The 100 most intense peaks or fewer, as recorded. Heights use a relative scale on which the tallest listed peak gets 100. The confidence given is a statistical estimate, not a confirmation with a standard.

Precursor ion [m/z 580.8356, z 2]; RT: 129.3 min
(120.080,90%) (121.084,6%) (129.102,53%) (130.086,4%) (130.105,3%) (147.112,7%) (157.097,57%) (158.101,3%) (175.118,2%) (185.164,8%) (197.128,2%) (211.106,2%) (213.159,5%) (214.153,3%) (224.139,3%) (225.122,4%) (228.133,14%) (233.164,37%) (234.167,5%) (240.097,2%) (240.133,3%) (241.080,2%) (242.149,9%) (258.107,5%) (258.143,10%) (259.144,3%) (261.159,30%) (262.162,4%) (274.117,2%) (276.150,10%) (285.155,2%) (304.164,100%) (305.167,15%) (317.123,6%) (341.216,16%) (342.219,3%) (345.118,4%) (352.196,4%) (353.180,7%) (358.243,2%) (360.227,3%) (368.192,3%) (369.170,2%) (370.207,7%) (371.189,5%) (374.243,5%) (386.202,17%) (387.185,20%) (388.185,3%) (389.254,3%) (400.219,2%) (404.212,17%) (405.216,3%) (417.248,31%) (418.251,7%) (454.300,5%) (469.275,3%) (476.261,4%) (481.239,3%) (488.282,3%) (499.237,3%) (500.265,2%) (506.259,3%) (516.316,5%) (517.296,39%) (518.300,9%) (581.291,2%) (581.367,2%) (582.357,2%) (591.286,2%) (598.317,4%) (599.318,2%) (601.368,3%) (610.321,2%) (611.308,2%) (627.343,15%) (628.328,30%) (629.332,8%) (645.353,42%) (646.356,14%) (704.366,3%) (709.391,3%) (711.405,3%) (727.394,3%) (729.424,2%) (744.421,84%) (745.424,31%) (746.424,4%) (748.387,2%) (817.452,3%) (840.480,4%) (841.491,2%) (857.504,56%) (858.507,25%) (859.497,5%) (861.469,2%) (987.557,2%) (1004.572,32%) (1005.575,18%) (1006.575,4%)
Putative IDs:
  [Carbamyl]-LFLVQLQEK (prob. 99%)
Formula: C54H89N13O15 | Error: -3.0 ppm | Share of listed intensity explained: 90% | Protein: Cleavage and polyadenylation specificity factor subunit 5 (NUDT21, O43809) | Protein positions: 174-182 | Organism: Homo sapiens | Precursor neutral mass: 1159.657 Da
Matched peaks:
147.112: y1
404.212: y3
517.296: y4
645.353: y5
744.421: y6
857.504: y7
1004.572: y8
157.097: b1
304.164: b2
417.248: b3
516.316: b4
130.086: y1-NH3
258.143: y2-H2O
386.202: y3-H2O
387.185: y3-NH3
500.265: y4-NH3
628.328: y5-NH3
727.394: y6-NH3
840.480: y7-NH3
627.343: b5-NH3
129.102: a1
389.254: a3
185.164: LV-CO internal
213.159: LV internal
214.153: QL-CO internal
228.133: VQ internal
233.164: FL-CO internal
240.097: QE-H2O internal
242.149: QL internal
258.107: QE internal
261.159: FL internal
341.216: LVQ internal
353.180: LQE-H2O internal
360.227: FLV internal
370.207: QLQ internal
371.189: LQE internal
454.300: LVQL internal
469.275: VQLQ internal
488.282: FLVQ internal
120.080: Imm-F
121.084: Imm-F isotope
130.105: a1 isotope
158.101: b1 isotope
234.167: FL-CO internal isotope
259.144: y2-H2O isotope
262.162: FL internal isotope
305.167: b2 isotope
342.219: LVQ internal isotope
388.185: y3-NH3 isotope
405.216: y3 isotope
418.251: b3 isotope
518.300: y4 isotope
629.332: y5-NH3 isotope
646.356: y5 isotope
745.424: y6 isotope
746.424: y6 2nd isotope
841.491: y7-NH3 isotope
858.507: y7 isotope
1005.575: y8 isotope
1006.575: y8 2nd isotope

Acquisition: Sample: Homo sapiens. Conditions of this sample: run type: fraction series; strain: HEK293; material: cells; dose: 1 mg peptide; fraction: 01. Cleavage enzyme: trypsin. The data were collected using HCD fragmentation.